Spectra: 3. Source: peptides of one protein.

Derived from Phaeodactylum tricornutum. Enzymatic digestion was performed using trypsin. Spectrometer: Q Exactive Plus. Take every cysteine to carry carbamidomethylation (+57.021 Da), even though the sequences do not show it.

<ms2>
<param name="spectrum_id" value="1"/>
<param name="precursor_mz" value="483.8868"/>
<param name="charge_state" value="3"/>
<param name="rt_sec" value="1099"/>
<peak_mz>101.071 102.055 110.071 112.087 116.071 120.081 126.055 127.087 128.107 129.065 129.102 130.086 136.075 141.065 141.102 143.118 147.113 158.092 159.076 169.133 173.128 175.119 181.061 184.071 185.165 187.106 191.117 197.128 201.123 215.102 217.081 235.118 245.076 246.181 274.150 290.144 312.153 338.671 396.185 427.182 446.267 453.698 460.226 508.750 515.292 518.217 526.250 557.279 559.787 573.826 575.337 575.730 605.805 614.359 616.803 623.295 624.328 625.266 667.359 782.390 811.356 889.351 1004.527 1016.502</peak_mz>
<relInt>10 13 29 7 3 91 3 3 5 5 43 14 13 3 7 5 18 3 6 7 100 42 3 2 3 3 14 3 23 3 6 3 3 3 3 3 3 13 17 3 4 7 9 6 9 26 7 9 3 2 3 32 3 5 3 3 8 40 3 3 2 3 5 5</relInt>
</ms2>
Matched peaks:
175.119	y1 +R
290.144	y2 +D
274.150	y4++ +TR
338.671	y5++ +E
396.185	y6++ +D
453.698	y7++ +D
518.217	y8++ +E
575.730	y9++ +D
625.266	y10++ +V
201.123	b2 +SL
158.092	y1-NH3
526.250	b5-H2O
173.128	a2
187.106	int VD-CO
215.102	int VD
217.081	int DE-CO
245.076	int DE
102.055	immonium E
112.087	immonium R-NH3
First choice: SLVDEDDETRDR, 99%

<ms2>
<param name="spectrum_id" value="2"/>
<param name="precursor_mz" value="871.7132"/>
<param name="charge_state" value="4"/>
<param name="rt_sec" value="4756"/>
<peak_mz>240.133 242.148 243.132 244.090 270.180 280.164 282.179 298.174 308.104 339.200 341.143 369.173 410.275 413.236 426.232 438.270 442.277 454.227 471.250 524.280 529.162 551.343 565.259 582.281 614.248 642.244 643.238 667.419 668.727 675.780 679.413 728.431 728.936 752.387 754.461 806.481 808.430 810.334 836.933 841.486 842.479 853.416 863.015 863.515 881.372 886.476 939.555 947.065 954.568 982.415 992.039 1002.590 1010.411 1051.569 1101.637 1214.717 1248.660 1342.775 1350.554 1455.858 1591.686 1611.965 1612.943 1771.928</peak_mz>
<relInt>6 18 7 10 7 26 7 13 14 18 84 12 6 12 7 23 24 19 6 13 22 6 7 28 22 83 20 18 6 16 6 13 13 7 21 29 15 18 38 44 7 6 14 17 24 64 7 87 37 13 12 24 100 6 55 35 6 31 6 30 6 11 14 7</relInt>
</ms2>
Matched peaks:
442.277	y4
667.419	y6 +PK
754.461	y7 +S
841.486	y8 +S
954.568	y9 +L
1101.637	y10 +F
1214.717	y11 +L
1342.775	y12 +Q
1455.858	y13 +L
728.431	y13++
1611.965	y15 +GV
806.481	y15++
863.015	y16++ +I
947.065	y18++ +PA
529.162	b4
642.244	b5 +L
810.334	b7 +PA
881.372	b8 +A
1010.411	b9 +E
1350.554	b12 +PQD
675.780	b12++
1591.686	b14 +LQ
1002.590	y19-NH3++
614.248	a5
982.415	a9
240.133	int PAA
242.148	int LQ
244.090	int QD
270.180	int IGV
282.179	int LPA
339.200	int LQP
341.143	int PQD
369.173	int PAAE
438.270	int PAIGV
454.227	int PQDL
582.281	int PQDLQ
728.936	y13++ M+1
863.515	y16++ M+1
First choice: ACCHLPAAEPQDLQPAIGVLQLFLSSPKPAVR, 99%

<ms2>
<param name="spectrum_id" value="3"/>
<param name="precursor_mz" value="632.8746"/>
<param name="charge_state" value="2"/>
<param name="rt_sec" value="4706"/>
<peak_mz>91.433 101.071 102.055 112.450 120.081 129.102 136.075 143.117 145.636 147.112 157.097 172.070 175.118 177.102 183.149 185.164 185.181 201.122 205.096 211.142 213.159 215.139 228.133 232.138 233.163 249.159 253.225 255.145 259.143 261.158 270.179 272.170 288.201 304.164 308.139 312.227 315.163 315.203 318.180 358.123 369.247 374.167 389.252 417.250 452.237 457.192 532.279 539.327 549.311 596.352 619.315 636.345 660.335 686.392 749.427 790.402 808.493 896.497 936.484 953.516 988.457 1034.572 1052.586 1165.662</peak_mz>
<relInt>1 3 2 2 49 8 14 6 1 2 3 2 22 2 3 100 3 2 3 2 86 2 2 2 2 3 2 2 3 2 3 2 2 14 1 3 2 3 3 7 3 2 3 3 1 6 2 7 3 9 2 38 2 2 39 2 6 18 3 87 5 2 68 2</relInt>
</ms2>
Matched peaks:
175.118	y1 +R
288.201	y2 +L
549.311	y4 +NF
636.345	y5 +S
749.427	y6 +L
896.497	y7 +F
953.516	y8 +G
1052.586	y9 +V
1165.662	y10 +L
213.159	b2 +VL
312.227	b3 +V
369.247	b4 +G
532.279	y4-NH3
619.315	y5-NH3
936.484	y8-NH3
1034.572	y9-H2O
185.164	a2
129.102	int VG-CO
157.097	int VG
177.102	int GF-CO
201.122	int LS
205.096	int GF
233.163	int FL-CO
261.158	int FL
270.179	int LVG
304.164	int VGF
315.163	int LSN
318.180	int GFL
417.250	int LVGF
120.081	immonium F
First choice: VLVGFLSNFLR, 99%

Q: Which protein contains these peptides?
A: Gamma-coat protein (PTTT1_LOCUS44945, A0A8J9T4H5).

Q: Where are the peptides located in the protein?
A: ACCHLPAAEPQDLQPAIGVLQLFLSSPKPAVR (300-331), VLVGFLSNFLR (423-433), SLVDEDDETRDR (543-554).

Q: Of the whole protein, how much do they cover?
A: Sequence coverage: 55/641 residues, 9%.